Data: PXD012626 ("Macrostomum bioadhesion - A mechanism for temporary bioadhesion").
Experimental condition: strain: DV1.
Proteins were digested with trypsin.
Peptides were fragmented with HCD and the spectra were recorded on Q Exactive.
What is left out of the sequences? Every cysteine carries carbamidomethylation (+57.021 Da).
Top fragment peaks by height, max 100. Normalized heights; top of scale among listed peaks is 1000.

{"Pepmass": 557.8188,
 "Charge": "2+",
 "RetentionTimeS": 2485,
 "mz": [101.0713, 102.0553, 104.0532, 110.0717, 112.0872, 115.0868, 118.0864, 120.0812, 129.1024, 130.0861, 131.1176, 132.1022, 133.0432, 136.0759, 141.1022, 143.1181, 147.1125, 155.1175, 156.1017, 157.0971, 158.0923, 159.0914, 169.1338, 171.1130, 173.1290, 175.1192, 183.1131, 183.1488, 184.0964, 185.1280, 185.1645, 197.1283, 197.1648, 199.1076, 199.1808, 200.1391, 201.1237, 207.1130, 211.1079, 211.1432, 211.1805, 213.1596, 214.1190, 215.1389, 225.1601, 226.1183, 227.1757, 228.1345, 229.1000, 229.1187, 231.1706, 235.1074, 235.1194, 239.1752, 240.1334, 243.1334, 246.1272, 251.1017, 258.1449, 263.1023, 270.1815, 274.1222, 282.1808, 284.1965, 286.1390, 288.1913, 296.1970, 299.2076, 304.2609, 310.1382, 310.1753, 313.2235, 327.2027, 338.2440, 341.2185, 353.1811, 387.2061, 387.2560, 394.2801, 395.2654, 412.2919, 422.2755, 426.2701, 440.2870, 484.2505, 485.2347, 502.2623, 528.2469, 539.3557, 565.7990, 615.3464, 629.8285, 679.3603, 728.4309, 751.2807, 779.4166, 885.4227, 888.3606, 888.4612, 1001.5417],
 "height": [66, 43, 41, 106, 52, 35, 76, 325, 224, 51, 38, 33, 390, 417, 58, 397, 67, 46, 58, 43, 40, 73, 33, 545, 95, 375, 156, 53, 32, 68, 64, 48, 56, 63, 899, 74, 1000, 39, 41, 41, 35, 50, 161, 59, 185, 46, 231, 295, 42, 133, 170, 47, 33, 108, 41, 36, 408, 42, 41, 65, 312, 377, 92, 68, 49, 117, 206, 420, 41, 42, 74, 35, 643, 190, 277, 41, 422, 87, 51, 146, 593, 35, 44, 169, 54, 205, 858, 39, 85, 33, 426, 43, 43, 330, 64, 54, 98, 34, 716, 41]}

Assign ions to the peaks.
175.1192 -> y1 +R, 502.2623 -> y4 +PTE, 615.3464 -> y5 +L, 728.4309 -> y6 +L, 888.4612 -> y7 +C, 1001.5417 -> y8 +I, 227.1757 -> b2 +LI, 387.2061 -> b3 +C, 158.0923 -> y1-NH3, 484.2505 -> y4-H2O, 485.2347 -> y4-NH3, 199.1808 -> a2, 102.0553 -> imm. E, 112.0872 -> imm. R-NH3, 133.0432 -> imm. C(cam)

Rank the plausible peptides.
LICLLPTER
Probability: 0.99

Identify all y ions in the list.
y1, y4, y5, y6, y7 and y8.

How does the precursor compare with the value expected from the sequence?
The m/z should be 557.8181 in theory, so the error is +1.3 ppm.